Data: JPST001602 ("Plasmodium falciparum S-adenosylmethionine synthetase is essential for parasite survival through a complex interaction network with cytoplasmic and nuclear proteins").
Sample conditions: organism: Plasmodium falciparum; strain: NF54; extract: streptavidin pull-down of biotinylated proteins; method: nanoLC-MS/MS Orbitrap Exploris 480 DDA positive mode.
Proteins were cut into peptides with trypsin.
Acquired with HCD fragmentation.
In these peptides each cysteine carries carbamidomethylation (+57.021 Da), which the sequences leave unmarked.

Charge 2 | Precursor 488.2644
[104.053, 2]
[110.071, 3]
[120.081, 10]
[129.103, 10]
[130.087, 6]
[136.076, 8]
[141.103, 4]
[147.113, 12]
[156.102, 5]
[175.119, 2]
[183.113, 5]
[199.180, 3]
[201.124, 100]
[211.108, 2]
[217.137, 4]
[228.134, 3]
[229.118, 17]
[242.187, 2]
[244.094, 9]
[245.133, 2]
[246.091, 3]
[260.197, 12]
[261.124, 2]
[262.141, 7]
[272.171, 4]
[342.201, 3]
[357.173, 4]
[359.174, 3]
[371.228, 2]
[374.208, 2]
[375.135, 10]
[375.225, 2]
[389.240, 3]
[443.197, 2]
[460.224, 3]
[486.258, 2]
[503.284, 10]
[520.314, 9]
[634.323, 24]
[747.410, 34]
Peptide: DIIMNEIK (near certain)
Calculated mass: 974.5107 Da | Precursor error: +3.7 ppm | Share of listed intensity explained: 78% | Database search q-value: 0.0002
Explained peaks:
[104.053, 2] (Imm-M)
[110.071, 3] (?)
[120.081, 10] (?)
[129.103, 10] (y_1-H2O)
[130.087, 6] (y_1-NH3)
[136.076, 8] (?)
[141.103, 4] (?)
[147.113, 12] (y_1)
[156.102, 5] (?)
[175.119, 2] (?)
[183.113, 5] (?)
[199.180, 3] (?)
[201.124, 100] (a_2)
[211.108, 2] (b_2-H2O)
[217.137, 4] (IM-CO internal)
[228.134, 3] (?)
[229.118, 17] (b_2)
[242.187, 2] (y_2-H2O)
[244.094, 9] (NE internal)
[245.133, 2] (IM internal)
[246.091, 3] (MN internal)
[260.197, 12] (y_2)
[261.124, 2] (?)
[262.141, 7] (?)
[272.171, 4] (?)
[342.201, 3] (b_3)
[357.173, 4] (?)
[359.174, 3] (IMN internal)
[371.228, 2] (y_3-H2O)
[374.208, 2] (y_6++)
[375.135, 10] (MNE internal)
[375.225, 2] (?)
[389.240, 3] (y_3)
[443.197, 2] (?)
[460.224, 3] (?)
[486.258, 2] (y_4-NH3)
[503.284, 10] (y_4)
[520.314, 9] (?)
[634.323, 24] (y_5)
[747.410, 34] (y_6)